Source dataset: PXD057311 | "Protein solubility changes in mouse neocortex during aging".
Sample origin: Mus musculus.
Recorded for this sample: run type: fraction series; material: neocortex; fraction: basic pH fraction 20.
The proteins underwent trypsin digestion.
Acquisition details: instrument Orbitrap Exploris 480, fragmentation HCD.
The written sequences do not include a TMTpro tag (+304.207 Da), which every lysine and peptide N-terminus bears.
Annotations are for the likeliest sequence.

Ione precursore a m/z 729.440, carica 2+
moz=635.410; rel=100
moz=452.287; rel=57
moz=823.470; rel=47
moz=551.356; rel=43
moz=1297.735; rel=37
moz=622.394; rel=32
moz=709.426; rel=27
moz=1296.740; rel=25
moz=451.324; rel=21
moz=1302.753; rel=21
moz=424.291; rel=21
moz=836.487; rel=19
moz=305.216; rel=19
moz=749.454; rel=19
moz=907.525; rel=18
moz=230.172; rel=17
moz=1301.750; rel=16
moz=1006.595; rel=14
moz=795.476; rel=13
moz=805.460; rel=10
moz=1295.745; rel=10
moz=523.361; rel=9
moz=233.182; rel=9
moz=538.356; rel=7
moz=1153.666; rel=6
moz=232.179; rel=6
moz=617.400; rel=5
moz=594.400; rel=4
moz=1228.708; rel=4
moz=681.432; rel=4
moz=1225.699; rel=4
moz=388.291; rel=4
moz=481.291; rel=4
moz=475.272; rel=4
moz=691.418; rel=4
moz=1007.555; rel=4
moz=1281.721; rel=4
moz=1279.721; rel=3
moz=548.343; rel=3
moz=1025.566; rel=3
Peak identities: 451.324 = y1 +K | 538.356 = y2 +S | 635.410 = y3 +P | 749.454 = y4 +N | 836.487 = y5 +S | 907.525 = y6 +A | 1006.595 = y7 +V | 452.287 = b1 +F | 551.356 = b2 +V | 622.394 = b3 +A | 709.426 = b4 +S | 823.470 = b5 +N | 1007.555 = b7 +PS | 617.400 = y3-H2O | 691.418 = b4-H2O | 805.460 = b5-H2O | 424.291 = a1 | 523.361 = a2 | 594.400 = a3 | 681.432 = a4 | 795.476 = a5 | 305.216 = cleaved tag
Top candidate: FVASNPSK (prob. 99%)
Modified residues: only the fixed ones | Calculated monoisotopic mass: 1456.8535 Da | Backbone bonds with an ion: 7 of 7 | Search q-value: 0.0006 | Species: Mus musculus | Residues whose order the peaks leave open: none